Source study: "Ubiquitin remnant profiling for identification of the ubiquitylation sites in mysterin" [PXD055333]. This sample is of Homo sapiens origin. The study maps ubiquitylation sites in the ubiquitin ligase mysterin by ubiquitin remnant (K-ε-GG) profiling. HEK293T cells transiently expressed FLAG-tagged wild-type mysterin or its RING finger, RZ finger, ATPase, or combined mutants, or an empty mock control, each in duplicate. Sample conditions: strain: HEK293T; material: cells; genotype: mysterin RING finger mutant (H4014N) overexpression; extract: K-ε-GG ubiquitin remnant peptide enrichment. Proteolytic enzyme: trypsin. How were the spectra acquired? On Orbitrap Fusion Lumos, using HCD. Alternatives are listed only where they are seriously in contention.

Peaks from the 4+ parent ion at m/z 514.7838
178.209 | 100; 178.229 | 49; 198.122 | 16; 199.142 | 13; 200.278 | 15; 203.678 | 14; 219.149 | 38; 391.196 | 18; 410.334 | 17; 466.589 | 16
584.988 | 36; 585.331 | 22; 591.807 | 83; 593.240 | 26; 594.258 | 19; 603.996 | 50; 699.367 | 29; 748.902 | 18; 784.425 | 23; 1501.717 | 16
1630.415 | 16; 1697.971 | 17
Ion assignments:
591.81 → y10++
604.00 → y15+++
219.15 → a2
699.37 → y12++
784.43 → y14++
748.90 → y13++
466.59 → y12+++
Candidate: FVK[GG]AVSKPSRPDMNPIR
Conf.: fairly high
Mods: a diglycine remnant of ubiquitin on K3; Formula: C90H150N28O25S; Monoisotopic mass: 2055.1048 Da; Precursor mass error: +0.6 ppm; Explained intensity: 40%; Bond coverage: 5 of 16